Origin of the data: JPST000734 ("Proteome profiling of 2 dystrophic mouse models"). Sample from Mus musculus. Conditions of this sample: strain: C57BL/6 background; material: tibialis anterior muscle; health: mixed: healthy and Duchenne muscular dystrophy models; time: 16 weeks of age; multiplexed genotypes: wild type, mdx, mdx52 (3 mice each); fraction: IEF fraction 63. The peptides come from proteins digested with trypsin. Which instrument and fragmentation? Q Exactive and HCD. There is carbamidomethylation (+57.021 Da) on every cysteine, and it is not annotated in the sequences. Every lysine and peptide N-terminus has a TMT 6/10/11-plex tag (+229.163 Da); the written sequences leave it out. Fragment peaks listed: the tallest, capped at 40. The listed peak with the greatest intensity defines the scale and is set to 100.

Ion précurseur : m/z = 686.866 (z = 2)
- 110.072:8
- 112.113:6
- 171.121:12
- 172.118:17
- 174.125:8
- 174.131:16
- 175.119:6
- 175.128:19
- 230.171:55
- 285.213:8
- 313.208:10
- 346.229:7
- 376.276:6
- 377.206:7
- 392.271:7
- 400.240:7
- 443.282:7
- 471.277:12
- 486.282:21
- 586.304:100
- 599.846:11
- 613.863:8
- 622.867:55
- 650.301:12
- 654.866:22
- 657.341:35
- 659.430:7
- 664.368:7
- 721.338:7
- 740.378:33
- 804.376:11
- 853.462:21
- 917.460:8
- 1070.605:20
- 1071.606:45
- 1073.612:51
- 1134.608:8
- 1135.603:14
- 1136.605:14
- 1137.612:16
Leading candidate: M[Oxidation]SADAM[Dioxidation]LK
Certainty: possible
Assignments: {"cleaved tag": 230.171, "y1": 376.276, "b1": 377.206, "b2-CH4SO": 400.240, "b3-CH4SO": 471.277, "b4-CH4SO": 586.304, "b4": 650.301, "precursor-CH4SO 2+": 654.866, "b5-CH4SO": 657.341, "b5": 721.338}